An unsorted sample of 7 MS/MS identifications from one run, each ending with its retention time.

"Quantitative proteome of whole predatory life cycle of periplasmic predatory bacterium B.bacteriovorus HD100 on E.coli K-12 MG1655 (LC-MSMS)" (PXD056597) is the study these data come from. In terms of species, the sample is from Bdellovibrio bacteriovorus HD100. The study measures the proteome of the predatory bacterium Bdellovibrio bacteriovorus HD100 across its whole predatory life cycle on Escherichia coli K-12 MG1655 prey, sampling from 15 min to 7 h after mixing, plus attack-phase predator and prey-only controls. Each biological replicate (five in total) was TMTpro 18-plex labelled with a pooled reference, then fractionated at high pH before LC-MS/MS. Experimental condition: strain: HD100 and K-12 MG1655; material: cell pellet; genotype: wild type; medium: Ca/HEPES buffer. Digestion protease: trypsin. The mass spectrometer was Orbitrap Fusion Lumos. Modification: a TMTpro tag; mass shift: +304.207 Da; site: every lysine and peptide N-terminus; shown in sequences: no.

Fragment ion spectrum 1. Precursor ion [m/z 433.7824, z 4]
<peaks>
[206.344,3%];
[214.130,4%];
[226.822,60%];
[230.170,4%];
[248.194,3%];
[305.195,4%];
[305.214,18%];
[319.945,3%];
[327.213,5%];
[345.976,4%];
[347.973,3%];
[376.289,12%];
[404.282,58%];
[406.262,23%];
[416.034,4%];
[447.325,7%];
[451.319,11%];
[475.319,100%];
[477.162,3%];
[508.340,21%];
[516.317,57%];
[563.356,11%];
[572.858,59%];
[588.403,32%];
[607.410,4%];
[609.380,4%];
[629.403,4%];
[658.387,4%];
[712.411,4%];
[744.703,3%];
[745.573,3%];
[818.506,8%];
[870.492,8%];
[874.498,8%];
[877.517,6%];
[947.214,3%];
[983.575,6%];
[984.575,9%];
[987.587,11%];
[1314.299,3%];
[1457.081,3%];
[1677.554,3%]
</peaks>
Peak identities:
451.319,y1
508.340,y2
607.410,y3
818.506,y5
516.317,y7^2
572.858,y8^2
629.403,y9^2
404.282,b1
475.319,b2
588.403,b3
563.356,b8^2
376.289,a1
447.325,a2
214.130,int GR
327.213,int IGR
305.214,tag ion
Sequences that fit:
* VAIIGRPNVGK (prob. 99%)
Eluted at 58.8 min

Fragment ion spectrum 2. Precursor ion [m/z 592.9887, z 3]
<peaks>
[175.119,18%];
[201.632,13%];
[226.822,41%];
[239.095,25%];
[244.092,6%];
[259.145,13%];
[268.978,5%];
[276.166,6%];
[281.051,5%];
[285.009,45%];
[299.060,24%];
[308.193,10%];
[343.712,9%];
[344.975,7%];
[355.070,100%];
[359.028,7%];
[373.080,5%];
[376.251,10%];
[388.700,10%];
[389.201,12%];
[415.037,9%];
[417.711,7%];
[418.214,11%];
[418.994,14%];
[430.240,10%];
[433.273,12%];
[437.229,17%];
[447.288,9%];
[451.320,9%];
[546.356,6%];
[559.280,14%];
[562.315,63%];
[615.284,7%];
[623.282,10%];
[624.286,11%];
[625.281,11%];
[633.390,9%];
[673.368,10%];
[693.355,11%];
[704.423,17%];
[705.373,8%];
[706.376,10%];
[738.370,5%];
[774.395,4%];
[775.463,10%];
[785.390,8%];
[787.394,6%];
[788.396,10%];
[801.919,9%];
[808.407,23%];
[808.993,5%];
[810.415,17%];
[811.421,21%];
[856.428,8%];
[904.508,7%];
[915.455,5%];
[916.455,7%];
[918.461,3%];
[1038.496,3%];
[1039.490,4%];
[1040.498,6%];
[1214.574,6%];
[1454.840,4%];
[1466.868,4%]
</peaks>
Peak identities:
175.119,y1
201.632,y3^2
259.145,y4^2
437.229,y8^2
433.273,b1
546.356,b2
633.390,b3
704.423,b4
775.463,b5
904.508,b6
801.919,b13^2
615.284,y5-NH3
785.390,y7-NH3
856.428,y8-NH3
1214.574,y12-NH3
Sequences that fit:
* QLSAAEAGLDDARR (prob. 99%)
Eluted at 50.4 min

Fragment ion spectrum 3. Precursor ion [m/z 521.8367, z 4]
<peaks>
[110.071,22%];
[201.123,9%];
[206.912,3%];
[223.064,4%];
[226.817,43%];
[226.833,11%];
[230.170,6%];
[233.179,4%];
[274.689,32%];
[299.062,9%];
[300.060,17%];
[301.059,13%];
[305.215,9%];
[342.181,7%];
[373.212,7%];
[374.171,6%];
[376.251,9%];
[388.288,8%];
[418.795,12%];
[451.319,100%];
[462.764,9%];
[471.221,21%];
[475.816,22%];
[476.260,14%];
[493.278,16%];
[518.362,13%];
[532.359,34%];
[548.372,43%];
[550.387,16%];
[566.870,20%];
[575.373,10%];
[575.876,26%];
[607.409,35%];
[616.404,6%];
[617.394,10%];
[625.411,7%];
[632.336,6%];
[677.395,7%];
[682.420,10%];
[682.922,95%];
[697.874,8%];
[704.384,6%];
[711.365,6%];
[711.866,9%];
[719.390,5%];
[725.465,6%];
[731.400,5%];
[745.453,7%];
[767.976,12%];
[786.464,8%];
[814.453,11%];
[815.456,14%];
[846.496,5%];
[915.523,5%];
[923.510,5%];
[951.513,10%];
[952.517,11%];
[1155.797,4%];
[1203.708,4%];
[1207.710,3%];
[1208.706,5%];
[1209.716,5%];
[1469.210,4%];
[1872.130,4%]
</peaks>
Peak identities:
451.319,y1
550.387,y2
607.409,y3
418.795,b2^2
475.816,b4^2
532.359,b5^2
575.876,b6^2
625.411,b7^2
682.922,b8^2
767.976,b10^2
566.870,b6-H2O^2
616.404,b7-H2O^2
201.123,int LS
305.215,tag ion
Sequences that fit:
* VKGGLSVDIGVK (prob. 99%)
Eluted at 69.3 min

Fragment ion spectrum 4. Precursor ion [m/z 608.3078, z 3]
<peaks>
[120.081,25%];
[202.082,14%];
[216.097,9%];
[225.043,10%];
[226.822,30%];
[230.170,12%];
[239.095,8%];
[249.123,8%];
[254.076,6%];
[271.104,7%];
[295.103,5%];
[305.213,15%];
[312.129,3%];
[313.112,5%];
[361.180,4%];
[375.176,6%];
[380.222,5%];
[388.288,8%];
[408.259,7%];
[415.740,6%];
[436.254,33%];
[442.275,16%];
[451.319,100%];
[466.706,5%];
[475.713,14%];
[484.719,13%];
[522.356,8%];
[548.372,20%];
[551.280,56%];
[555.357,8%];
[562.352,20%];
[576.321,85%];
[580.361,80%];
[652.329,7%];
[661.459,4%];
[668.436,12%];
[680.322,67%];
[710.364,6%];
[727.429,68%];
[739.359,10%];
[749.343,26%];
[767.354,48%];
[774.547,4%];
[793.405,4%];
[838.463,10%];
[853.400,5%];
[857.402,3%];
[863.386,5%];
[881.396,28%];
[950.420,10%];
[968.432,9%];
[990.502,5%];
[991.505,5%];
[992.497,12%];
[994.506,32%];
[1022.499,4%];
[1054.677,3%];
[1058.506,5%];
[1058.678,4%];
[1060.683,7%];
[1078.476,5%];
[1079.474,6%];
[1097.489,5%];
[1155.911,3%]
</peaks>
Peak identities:
451.319,y1
580.361,y2
727.429,y3
436.254,b1
551.280,b2
680.322,b3
767.354,b4
881.396,b5
968.432,b6
562.352,y2-H2O
838.463,y4-NH3
749.343,b4-H2O
863.386,b5-H2O
950.420,b6-H2O
1078.476,b7-H2O
408.259,a1
652.329,a3
739.359,a4
853.400,a5
202.082,int SN
216.097,int SQ
120.081,immonium F
305.213,tag ion
1079.474,b7-H2O isotope
Sequences that fit:
* MDESNSQFEK (prob. 99%)
Eluted at 51.2 min

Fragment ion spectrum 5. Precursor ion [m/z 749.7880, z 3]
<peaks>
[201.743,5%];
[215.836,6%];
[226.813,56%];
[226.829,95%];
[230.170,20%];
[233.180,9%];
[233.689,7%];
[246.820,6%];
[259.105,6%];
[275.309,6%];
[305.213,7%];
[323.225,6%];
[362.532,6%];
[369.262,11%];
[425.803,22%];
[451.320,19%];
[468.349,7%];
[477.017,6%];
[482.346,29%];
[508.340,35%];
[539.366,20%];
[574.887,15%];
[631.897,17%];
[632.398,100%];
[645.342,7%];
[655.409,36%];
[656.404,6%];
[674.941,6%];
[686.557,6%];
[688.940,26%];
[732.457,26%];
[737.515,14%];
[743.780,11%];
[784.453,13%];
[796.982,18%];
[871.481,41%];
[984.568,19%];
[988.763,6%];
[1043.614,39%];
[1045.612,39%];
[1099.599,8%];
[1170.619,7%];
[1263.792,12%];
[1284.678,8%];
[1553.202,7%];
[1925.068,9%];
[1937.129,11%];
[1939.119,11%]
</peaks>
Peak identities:
451.320,y1
508.340,y2
655.409,y3
784.453,y4
871.481,y5
984.568,y6
1099.599,y7
1284.678,y9
737.515,b1
369.262,b1^2
425.803,b2^2
482.346,b3^2
539.366,b4^2
574.887,b5^2
1263.792,b6
632.398,b6^2
688.940,b7^2
732.457,b8^2
796.982,b9^2
743.780,parent-H2O^3
305.213,tag ion
Sequences that fit:
* KLLNADISEFGK (prob. 99%)
Eluted at 74.8 min

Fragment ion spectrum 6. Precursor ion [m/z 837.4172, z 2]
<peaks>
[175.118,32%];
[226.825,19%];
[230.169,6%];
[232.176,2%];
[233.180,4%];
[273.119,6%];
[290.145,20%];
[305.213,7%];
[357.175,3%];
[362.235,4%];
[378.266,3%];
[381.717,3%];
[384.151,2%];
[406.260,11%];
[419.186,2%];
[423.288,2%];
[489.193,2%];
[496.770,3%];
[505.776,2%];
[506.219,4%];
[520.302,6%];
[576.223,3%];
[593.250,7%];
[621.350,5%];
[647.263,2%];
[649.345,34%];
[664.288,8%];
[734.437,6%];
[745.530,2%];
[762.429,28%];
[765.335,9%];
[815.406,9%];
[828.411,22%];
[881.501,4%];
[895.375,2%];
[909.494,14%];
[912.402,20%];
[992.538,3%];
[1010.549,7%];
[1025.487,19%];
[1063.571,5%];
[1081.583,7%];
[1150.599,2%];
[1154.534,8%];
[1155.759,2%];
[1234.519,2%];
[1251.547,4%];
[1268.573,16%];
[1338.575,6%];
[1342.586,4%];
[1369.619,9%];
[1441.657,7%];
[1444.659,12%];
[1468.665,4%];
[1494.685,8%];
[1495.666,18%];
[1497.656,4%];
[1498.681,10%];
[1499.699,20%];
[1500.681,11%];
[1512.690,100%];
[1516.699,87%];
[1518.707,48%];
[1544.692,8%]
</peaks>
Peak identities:
175.118,y1
290.145,y2
419.186,y3
506.219,y4
593.250,y5
664.288,y6
765.335,y7
912.402,y8
1025.487,y9
1154.534,y10
1268.573,y11
406.260,b1
520.302,b2
649.345,b3
762.429,b4
909.494,b5
1010.549,b6
1081.583,b7
273.119,y2-NH3
489.193,y4-NH3
576.223,y5-NH3
647.263,y6-NH3
895.375,y8-NH3
1251.547,y11-NH3
992.538,b6-H2O
1063.571,b7-H2O
1150.599,b8-H2O
378.266,a1
621.350,a3
734.437,a4
881.501,a5
828.411,parent-H2O^2
357.175,int NEI
305.213,tag ion
Sequences that fit:
* TNEIFTASSEDR (prob. 99%)
Eluted at 53.0 min

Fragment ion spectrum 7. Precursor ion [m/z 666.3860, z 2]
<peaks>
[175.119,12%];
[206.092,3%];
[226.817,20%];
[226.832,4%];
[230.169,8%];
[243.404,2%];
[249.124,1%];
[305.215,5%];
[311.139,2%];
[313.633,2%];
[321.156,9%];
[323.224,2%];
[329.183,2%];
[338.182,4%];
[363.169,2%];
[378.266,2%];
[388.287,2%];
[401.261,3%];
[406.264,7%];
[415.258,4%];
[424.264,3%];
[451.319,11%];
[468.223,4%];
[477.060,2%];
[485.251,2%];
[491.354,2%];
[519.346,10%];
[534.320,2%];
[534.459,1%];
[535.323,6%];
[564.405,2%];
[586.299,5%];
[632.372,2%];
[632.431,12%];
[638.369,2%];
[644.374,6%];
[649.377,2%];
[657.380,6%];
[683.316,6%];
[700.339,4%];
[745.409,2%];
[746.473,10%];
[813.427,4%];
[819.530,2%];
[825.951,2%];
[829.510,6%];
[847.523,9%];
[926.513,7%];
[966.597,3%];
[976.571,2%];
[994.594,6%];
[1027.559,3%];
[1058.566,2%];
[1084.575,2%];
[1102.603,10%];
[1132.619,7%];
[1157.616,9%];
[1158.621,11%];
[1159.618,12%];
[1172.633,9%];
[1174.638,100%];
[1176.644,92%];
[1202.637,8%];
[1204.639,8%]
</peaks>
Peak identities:
175.119,y1
338.182,y2
485.251,y3
586.299,y4
700.339,y5
813.427,y6
926.513,y7
406.264,b1
519.346,b2
632.431,b3
746.473,b4
847.523,b5
994.594,b6
321.156,y2-NH3
468.223,y3-NH3
683.316,y5-NH3
829.510,b5-H2O
976.571,b6-H2O
378.266,a1
491.354,a2
819.530,a5
966.597,a6
657.380,parent-H2O^2
329.183,int LNT
363.169,int NTF
305.215,tag ion
Sequences that fit:
* TLLNTFYR (prob. 99%)
Eluted at 75.0 min